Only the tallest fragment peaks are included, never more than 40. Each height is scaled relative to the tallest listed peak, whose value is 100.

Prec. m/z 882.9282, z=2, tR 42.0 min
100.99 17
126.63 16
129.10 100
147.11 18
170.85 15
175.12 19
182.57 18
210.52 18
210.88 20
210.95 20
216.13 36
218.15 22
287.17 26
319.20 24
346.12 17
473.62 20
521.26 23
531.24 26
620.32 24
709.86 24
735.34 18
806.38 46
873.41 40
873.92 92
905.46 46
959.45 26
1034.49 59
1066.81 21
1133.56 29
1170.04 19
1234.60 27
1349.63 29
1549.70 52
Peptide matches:
  SKAEDTVEVADVSDTAK - very strong, 99%
Chemical formula: C72H121N19O32
Theoretical neutral mass: 1763.8425 Da
Bond coverage: 14 of 16
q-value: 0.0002
Stretches of unproven order: S1-K2, S13-D14
Fragment matches: 147.11 is y1, 218.15 is y2, 319.20 is y3, 521.26 is y5, 620.32 is y6, 735.34 is y7, 806.38 is y8, 905.46 is y9, 1034.49 is y10, 1133.56 is y11, 1234.60 is y12, 1349.63 is y13, 1549.70 is y15, 216.13 is b2, 287.17 is b3, 531.24 is b5, 959.45 is b9, 129.10 is y1-H2O, 873.92 is precursor-H2O(2+), 346.12 is int EDT

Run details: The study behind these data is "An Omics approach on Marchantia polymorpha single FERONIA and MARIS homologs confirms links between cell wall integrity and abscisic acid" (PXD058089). The sample was obtained from Marchantia polymorpha. The sample: run type: fraction series; material: thallus with rhizoids; pooled conditions: Tak-1, Tak-2, Mpfer-1, Mpmri-1; extract: strong cation exchange fractionation; fraction: SCX fraction 5. The peptides come from proteins digested with trypsin. The instrument was Q Exactive Plus, and the fragmentation method was HCD.